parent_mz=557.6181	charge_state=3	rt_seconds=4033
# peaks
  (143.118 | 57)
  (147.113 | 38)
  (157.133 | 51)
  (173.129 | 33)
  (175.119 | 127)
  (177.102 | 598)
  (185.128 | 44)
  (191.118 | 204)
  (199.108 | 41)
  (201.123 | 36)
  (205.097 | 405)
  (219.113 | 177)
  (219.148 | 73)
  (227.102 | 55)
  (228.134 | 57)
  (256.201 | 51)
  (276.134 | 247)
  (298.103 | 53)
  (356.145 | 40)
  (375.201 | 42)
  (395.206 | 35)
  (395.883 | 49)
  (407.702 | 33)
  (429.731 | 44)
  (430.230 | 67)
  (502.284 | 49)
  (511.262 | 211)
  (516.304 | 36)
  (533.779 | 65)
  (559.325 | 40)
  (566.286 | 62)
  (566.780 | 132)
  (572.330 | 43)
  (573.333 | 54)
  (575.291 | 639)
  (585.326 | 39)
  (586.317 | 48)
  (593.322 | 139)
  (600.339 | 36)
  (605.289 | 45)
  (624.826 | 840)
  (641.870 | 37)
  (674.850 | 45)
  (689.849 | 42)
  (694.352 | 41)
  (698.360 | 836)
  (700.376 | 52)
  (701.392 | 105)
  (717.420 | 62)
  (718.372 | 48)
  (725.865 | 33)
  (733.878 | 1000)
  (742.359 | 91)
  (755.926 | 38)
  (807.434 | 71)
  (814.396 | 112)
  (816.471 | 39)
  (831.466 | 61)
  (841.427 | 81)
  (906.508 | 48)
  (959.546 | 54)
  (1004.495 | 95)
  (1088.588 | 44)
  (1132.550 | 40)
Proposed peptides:
1. GFAFVQYVNERNAR | confident
PTMs: none
Molecular formula: C75H111N23O21
Calculated mass: 1669.8325 Da
Precursor error: -0.0 ppm
Protein: Heterogeneous nuclear ribonucleoproteins C1/C2 (HNRNPC, P07910)
Position in protein: 51-64
Species: Homo sapiens
Measured neutral mass: 1669.832 Da
Order not shown by the fragments: G1-F2, V8-E10, R11-A13
Ion assignments:
* 175.119 = y1
* 177.102 = a2
* 191.118 = internal FA-CO
* 205.097 = b2
* 219.113 = internal FA
* 228.134 = internal VQ
* 276.134 = b3
* 375.201 = internal FVQ
* 429.731 = y7^2
* 511.262 = y8^2
* 516.304 = y4
* 566.286 = y9-H2O^2
* 566.780 = y9-NH3^2
* 575.291 = y9^2
* 624.826 = y10^2
* 689.849 = y11-NH3^2
* 698.360 = y11^2
* 733.878 = y12^2
* 742.359 = y6-NH3
* 841.427 = y7-NH3
* 1004.495 = y8-NH3
* 1132.550 = y9-NH3

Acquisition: This sample is of Homo sapiens origin. Urea lysis, TCEP/iodoacetamide, Lys-C then trypsin digestion, C18 desalting, hSAX fractionation pooled into 4 fractions; nanoLC C18 50 cm, 220 min gradient, Q Exactive Top10 HCD, label-free quantification. Sample details: strain: NB4; material: cells; medium: RPMI-1640; method: label-free nanoLC-MS/MS, Q Exactive, Top10 HCD. The peptides come from proteins digested with trypsin. Precursors were fragmented using HCD.